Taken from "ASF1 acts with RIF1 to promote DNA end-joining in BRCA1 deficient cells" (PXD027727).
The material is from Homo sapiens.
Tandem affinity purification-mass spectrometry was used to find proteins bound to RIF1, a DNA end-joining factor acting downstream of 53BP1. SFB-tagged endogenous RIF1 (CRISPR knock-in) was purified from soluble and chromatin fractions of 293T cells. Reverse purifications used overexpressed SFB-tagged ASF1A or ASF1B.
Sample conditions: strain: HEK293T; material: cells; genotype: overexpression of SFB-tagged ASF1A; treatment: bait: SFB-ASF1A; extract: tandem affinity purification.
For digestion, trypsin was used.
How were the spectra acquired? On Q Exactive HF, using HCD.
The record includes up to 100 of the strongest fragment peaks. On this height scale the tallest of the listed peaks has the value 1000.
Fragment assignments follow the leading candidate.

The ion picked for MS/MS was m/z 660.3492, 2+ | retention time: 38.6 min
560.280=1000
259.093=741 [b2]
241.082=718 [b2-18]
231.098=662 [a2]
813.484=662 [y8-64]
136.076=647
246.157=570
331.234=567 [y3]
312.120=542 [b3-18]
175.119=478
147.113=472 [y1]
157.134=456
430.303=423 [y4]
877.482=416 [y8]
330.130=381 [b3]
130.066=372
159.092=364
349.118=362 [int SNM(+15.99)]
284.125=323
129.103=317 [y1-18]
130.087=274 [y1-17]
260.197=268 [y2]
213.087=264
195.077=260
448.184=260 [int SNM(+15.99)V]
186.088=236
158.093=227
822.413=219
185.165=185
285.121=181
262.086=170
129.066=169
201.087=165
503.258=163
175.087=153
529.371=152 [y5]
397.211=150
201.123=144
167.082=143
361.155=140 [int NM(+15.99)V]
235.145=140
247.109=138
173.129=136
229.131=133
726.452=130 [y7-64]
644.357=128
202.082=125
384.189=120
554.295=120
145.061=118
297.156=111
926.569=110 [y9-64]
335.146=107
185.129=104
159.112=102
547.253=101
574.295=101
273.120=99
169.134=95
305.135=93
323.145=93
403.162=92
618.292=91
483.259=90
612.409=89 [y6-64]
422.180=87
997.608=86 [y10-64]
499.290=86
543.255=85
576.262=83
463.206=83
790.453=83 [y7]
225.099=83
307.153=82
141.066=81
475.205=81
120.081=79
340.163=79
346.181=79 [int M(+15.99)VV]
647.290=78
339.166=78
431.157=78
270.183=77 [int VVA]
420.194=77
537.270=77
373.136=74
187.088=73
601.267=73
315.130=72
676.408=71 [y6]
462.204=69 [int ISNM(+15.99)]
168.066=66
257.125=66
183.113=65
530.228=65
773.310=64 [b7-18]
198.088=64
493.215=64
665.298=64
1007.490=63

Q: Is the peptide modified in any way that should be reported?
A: Yes, the peptide bears oxidation on M7.

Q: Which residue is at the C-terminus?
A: K = lysine.

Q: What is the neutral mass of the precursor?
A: It comes to 1318.684 Da, via (m/z − 1.00728) × 2.

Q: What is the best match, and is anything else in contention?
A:
  EEAISNM(+15.99)VVALK, probability 0.99

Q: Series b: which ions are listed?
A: b2 and b3.

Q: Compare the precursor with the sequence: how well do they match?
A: Against the calculated m/z of 660.3474, the error is +2.7 ppm.